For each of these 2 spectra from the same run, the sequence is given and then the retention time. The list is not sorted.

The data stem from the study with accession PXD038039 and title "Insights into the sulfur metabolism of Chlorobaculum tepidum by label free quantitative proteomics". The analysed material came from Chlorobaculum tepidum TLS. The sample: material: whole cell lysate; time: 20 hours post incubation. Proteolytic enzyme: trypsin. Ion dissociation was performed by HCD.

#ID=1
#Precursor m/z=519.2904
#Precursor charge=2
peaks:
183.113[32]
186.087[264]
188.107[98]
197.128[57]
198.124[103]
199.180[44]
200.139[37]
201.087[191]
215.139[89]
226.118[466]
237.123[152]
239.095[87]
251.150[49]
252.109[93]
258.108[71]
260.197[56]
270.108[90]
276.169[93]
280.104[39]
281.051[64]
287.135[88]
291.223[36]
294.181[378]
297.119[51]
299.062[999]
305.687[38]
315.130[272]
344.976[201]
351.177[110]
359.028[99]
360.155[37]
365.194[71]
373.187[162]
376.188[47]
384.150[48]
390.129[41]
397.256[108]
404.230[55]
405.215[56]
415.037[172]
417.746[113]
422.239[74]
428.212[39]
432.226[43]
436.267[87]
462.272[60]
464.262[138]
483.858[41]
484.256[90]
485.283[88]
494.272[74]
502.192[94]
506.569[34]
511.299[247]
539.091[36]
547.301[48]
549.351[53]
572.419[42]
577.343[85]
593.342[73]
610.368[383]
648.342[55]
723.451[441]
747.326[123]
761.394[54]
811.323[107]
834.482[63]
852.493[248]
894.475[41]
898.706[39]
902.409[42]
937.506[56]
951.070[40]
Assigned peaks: 260.197 -> y2 +LK, 397.256 -> y3 +H, 511.299 -> y4 +N, 610.368 -> y5 +V, 305.687 -> y5++, 723.451 -> y6 +I, 852.493 -> y7 +E, 462.272 -> y8++ +A, 186.087 -> b3 +GGA, 315.130 -> b4 +E, 428.212 -> b5 +I, 494.272 -> y4-NH3, 593.342 -> y5-NH3, 834.482 -> y7-H2O, 417.746 -> y7-H2O++, 297.119 -> b4-H2O, 287.135 -> a4, 258.108 -> int GAE, 351.177 -> int VNH, 365.194 -> int NHL, 464.262 -> int IVNH
Match: GGAEIVNHLK (high, 99%)
RT: 71.8 min

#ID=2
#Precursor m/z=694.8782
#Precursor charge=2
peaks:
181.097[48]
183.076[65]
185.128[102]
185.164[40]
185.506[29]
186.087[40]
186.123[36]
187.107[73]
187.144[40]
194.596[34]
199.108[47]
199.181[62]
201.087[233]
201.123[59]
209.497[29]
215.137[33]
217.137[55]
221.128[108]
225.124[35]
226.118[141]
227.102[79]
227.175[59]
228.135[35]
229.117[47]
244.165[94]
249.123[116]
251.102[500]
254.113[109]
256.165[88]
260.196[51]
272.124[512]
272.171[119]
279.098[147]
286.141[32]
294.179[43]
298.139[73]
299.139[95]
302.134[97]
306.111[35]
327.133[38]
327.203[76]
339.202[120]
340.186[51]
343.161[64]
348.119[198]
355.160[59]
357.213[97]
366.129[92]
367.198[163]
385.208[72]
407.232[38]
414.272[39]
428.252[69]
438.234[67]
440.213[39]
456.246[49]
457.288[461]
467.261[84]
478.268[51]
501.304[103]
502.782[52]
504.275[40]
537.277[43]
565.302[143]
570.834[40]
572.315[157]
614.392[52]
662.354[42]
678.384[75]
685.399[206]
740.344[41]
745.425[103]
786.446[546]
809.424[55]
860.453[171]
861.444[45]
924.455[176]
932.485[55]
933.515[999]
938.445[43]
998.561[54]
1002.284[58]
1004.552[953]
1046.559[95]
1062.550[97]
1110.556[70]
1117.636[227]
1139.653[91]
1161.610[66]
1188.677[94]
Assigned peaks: 272.171 -> y2 +PR, 457.288 -> y4 +GK, 572.315 -> y5 +D, 685.399 -> y6 +I, 786.446 -> y7 +T, 933.515 -> y8 +F, 467.261 -> y8++, 1004.552 -> y9 +A, 502.782 -> y9++, 1117.636 -> y10 +L, 1188.677 -> y11 +A, 201.087 -> b2 +EA, 272.124 -> b3 +A, 385.208 -> b4 +L, 456.246 -> b5 +A, 183.076 -> b2-H2O, 254.113 -> b3-H2O, 367.198 -> b4-H2O, 438.234 -> b5-H2O, 357.213 -> a4, 428.252 -> a5, 185.128 -> int AL, 186.123 -> int GK, 187.144 -> int TI-CO, 201.123 -> int ID-CO, 215.137 -> int TI, 221.128 -> int FT-CO, 229.117 -> int ID, 249.123 -> int FT, 256.165 -> int AAL, 286.141 -> int IDG, 327.203 -> int AALA
Match: EAALAFTIDGKPR (high, 99%)
RT: 118.7 min